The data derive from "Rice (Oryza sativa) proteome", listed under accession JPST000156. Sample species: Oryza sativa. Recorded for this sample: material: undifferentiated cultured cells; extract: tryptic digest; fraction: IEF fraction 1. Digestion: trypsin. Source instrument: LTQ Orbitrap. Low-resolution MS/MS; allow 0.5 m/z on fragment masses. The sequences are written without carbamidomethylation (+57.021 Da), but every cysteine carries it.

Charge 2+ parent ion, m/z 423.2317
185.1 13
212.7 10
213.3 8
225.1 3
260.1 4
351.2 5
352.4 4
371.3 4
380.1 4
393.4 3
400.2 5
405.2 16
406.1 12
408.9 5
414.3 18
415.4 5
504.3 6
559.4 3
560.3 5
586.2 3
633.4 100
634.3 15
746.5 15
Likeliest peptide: VLEDELK
Match probability: 98%
Runners-up: none close
Modifications: none
Elemental formula: C37H64N8O14
Theoretical neutral mass: 844.4542 Da
Mass error: -6.3 ppm
Bonds covered: 4 of 6
Precursor neutral mass: 844.449 Da
Labelled peaks: y2 260.1, y4 504.3, y5 633.4, y6 746.5, b2 213.3, b5 586.2, y3-H2O 371.3, a2 185.1, precursor-H2O 2+ 414.3, y5 isotope 634.3